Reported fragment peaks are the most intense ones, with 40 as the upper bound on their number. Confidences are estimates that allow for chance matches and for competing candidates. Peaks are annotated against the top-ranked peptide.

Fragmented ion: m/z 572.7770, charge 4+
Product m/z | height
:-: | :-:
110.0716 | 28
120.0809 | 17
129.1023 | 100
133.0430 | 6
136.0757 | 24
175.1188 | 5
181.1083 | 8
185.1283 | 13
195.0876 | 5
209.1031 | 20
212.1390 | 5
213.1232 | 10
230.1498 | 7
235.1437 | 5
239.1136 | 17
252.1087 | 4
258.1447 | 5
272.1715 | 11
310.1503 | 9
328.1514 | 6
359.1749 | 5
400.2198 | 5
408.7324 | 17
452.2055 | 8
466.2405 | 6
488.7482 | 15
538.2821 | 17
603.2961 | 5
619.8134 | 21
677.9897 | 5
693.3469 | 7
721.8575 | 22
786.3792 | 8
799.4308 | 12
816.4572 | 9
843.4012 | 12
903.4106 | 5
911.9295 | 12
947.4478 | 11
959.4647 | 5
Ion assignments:
mz,ion
129.1023,a1+
110.0716,Imm-H
136.0757,Imm-Y
721.8575,y12++
619.8134,y10++
209.1031,int. HA
120.0809,Imm-F
408.7324,y7++
239.1136,int. TH
538.2821,y9++
488.7482,y8++
911.9295,y15++
843.4012,y14++
799.4308,y7-NH3+
947.4478,y16++
272.1715,y2+
310.1503,int. THA
816.4572,y7+
452.2055,b8++
786.3792,y13++
181.1083,int. HA-CO
230.1498,a2+
693.3469,y11++
133.0430,Imm-C(cam)
466.2405,b4+
903.4106,b8+
400.2198,y7-NH3++
603.2961,b5+
359.1749,b6++
175.1188,y1+
959.4647,y8-NH3+
258.1447,b2+
252.1087,int. HN
Assignment: [+57.0215]-VTHAHNEGFYVC[+57.0215]PGPHRPR (prob. 0.70)
Neutral mass: 2287.079 Da

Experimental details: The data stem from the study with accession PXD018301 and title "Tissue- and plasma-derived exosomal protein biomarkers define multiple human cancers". Species listed for the study: Homo sapiens and Mus musculus. Experimental condition: strain: Pan02 (pancreatic cancer cell line); material: exosomes from cell culture supernatant; extract: sequential ultracentrifugation, tryptic digest. The proteins underwent trypsin digestion. Ions fragmented via HCD.